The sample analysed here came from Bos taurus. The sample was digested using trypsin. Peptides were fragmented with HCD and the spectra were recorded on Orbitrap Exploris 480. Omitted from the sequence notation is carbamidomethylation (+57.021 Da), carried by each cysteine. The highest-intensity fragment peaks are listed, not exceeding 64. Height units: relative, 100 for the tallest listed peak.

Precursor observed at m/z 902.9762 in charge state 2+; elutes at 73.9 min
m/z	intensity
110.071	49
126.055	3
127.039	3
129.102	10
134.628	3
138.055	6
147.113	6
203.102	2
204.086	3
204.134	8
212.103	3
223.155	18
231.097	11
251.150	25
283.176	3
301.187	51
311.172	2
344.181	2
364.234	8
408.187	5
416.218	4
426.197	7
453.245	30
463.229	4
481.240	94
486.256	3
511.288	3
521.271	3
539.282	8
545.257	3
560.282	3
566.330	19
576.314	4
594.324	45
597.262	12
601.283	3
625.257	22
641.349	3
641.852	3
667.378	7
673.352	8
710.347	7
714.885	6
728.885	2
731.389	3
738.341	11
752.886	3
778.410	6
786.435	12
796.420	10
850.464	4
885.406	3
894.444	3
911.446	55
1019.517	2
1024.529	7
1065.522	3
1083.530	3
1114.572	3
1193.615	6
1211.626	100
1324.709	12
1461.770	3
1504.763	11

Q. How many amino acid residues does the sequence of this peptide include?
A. A total of 16 residues.

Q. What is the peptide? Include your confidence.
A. TELHIPNVDLKEDPGK
Certainty: almost certain, 99%
Other possibilities: -

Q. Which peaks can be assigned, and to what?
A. {"y1": 147.113, "y2": 204.134, "y3": 301.187, "y4": 416.218, "y5": 545.257, "y6": 673.352, "y7": 786.435, "y10": 1114.572, "y11": 1211.626, "y12": 1324.709, "y13": 1461.770, "y13++": 731.389, "b2": 231.097, "b3": 344.181, "b4": 481.240, "b5": 594.324, "b9": 1019.517, "b13": 1504.763, "b13++": 752.886, "y1-H2O": 129.102, "y3-H2O": 283.176, "y11-H2O": 1193.615, "b4-H2O": 463.229, "b5-H2O": 576.314, "a2": 203.102, "a4": 453.245, "a5": 566.330, "int. PN": 212.103, "int. LH-CO": 223.155, "int. LH": 251.150, "int. PNV": 311.172, "int. LHI": 364.234, "int. PNVD": 426.197, "int. DLKE": 486.256, "int. PNVDL": 539.282, "int. PNVDLK": 667.378, "immonium H": 110.071}

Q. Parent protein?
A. Basigin (BSG, A0AAA9SSZ2), residues 216 to 231.

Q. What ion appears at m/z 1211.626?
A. m/z 1211.626, ion y11, the last 11 residues (PNVDLKEDPGK), charge 1+.

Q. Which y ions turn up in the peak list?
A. y1, y2, y3, y4, y5, y6, y7, y10, y11, y12 and y13.

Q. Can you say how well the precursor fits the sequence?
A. We calculate m/z 902.9756, so the error is +0.6 ppm.